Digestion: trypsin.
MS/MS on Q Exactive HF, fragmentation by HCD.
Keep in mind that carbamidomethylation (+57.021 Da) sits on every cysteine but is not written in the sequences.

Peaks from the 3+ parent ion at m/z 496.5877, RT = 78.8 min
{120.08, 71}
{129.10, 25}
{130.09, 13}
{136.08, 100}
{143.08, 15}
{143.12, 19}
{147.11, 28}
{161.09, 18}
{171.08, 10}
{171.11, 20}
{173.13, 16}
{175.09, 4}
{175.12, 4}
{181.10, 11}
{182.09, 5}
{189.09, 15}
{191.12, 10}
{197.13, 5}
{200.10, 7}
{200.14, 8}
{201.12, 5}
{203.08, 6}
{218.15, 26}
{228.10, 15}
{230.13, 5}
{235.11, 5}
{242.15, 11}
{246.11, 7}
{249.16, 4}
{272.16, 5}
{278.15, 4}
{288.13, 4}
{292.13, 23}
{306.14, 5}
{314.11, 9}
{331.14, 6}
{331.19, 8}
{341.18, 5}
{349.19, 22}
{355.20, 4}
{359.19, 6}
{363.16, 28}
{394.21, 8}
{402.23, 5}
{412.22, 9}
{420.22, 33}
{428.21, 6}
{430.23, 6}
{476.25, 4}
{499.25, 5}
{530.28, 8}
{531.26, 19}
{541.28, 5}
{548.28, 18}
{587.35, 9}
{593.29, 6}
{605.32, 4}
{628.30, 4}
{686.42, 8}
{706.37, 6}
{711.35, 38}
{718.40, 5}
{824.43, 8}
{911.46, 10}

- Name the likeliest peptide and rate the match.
  STGLAFSLYQAMAK (0.99)

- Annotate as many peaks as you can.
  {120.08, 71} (imm F)
{129.10, 25} (y1-H2O)
{130.09, 13} (y1-NH3)
{136.08, 100} (imm Y)
{143.08, 15} (n/a)
{143.12, 19} (GL-CO internal)
{147.11, 28} (y1)
{161.09, 18} (a2)
{171.08, 10} (b2-H2O)
{171.11, 20} (GL internal)
{173.13, 16} (n/a)
{175.09, 4} (AM-CO internal)
{175.12, 4} (n/a)
{181.10, 11} (n/a)
{182.09, 5} (n/a)
{189.09, 15} (b2)
{191.12, 10} (n/a)
{197.13, 5} (n/a)
{200.10, 7} (QA internal)
{200.14, 8} (y2-H2O)
{201.12, 5} (y2-NH3)
{203.08, 6} (AM internal)
{218.15, 26} (y2)
{228.10, 15} (b3-H2O)
{230.13, 5} (n/a)
{235.11, 5} (FS internal)
{242.15, 11} (GLA internal)
{246.11, 7} (b3)
{249.16, 4} (n/a)
{272.16, 5} (TGL internal)
{278.15, 4} (n/a)
{288.13, 4} (AFS-H2O internal)
{292.13, 23} (YQ internal)
{306.14, 5} (AFS internal)
{314.11, 9} (n/a)
{331.14, 6} (QAM internal)
{331.19, 8} (a4)
{341.18, 5} (b4-H2O)
{349.19, 22} (y3)
{355.20, 4} (n/a)
{359.19, 6} (b4)
{363.16, 28} (YQA internal)
{394.21, 8} (n/a)
{402.23, 5} (a5)
{412.22, 9} (b5-H2O)
{420.22, 33} (y4)
{428.21, 6} (n/a)
{430.23, 6} (b5)
{476.25, 4} (LYQA internal)
{499.25, 5} (n/a)
{530.28, 8} (n/a)
{531.26, 19} (y5-NH3)
{541.28, 5} (n/a)
{548.28, 18} (y5)
{587.35, 9} (n/a)
{593.29, 6} (n/a)
{605.32, 4} (n/a)
{628.30, 4} (n/a)
{686.42, 8} (n/a)
{706.37, 6} (n/a)
{711.35, 38} (y6)
{718.40, 5} (n/a)
{824.43, 8} (y7)
{911.46, 10} (y8)